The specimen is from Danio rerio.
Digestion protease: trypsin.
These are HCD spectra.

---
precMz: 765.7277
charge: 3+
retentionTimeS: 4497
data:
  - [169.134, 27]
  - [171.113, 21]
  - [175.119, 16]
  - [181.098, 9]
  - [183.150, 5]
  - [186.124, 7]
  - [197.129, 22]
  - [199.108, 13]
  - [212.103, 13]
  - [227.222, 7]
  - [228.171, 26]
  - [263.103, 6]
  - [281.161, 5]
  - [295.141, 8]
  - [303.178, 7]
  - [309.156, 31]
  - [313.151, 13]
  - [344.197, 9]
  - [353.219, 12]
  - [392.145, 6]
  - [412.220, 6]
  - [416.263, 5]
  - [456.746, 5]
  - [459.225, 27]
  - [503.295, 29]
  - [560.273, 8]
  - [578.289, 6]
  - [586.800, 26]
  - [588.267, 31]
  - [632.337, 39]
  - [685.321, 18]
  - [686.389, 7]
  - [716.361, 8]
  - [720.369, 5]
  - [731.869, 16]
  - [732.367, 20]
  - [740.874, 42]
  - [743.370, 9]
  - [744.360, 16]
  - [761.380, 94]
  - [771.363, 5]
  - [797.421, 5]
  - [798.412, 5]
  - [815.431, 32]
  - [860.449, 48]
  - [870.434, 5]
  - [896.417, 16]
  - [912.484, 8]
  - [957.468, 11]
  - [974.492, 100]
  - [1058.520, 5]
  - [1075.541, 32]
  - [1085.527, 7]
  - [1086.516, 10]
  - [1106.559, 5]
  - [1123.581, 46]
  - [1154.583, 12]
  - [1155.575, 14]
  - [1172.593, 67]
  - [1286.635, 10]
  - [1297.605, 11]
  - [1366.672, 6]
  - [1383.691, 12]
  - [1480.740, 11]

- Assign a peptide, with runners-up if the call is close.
  VKPVFDEPPNPTNVEESLQR
Chance of being right: 99%

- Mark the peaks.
  169.134  internal PV-CO
171.113  internal PT-CO
175.119  y1
181.098  internal PT-H2O
197.129  internal PV
199.108  internal PT
212.103  internal PN
228.171  b2
263.103  internal FD
295.141  internal NPT-H2O
303.178  y2
309.156  internal PPN
313.151  internal NPT
344.197  internal PVF
392.145  internal FDE
412.220  internal PTNV
416.263  y3
456.746  b8++
459.225  internal PVFD
503.295  y4
578.289  y10-NH3++
586.800  y10++
588.267  internal PVFDE
632.337  y5
685.321  internal PVFDEP
686.389  b6
731.869  y13-H2O++
732.367  y13-NH3++
740.874  y13++
743.370  y6-H2O
744.360  y6-NH3
761.380  y6
797.421  b7-H2O
798.412  b7-NH3
815.431  b7
860.449  y7
912.484  b8
957.468  y8-NH3
974.492  y8
1058.520  y9-NH3
1075.541  y9
1106.559  b10-NH3
1123.581  b10
1154.583  y10-H2O
1155.575  y10-NH3
1172.593  y10
1286.635  y11
1366.672  y12-NH3
1383.691  y12
1480.740  y13

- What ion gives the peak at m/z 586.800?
  For m/z 586.800, the assignment is y10++: the last 10 residues (PTNVEESLQR), charge 2+.